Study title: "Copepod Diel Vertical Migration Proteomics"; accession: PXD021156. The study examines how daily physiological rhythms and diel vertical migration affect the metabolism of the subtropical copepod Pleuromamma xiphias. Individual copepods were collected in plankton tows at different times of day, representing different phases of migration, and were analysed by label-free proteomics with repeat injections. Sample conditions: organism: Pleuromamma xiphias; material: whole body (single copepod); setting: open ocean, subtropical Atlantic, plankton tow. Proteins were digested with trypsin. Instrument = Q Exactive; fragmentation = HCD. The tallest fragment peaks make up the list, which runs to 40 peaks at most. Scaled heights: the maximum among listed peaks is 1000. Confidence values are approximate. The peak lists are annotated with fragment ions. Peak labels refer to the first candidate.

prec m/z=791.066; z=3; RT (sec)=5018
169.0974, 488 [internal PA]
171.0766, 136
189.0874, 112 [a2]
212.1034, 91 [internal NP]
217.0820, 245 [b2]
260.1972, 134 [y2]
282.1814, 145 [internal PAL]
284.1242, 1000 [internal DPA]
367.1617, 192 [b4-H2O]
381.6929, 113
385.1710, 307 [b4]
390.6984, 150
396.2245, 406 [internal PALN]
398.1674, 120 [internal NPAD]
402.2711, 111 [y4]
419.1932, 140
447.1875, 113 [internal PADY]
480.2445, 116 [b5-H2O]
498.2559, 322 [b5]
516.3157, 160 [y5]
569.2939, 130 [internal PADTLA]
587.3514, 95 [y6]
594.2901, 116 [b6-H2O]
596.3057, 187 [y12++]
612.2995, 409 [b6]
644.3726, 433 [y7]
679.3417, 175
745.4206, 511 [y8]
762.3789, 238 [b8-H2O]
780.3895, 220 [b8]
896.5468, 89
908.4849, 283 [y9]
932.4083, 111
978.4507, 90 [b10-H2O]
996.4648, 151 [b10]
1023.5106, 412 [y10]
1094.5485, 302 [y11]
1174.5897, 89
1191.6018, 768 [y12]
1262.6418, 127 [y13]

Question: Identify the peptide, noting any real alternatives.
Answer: TDPALNPADTLAPADYTGANAALK
ID confidence: near certain
Not ruled out: nothing close

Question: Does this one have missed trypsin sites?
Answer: No.

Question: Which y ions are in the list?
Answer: y2, y4, y5, y6, y7, y8, y9, y10, y11, y12 and y13.

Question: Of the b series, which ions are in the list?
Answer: b2, b4, b5, b6, b8 and b10.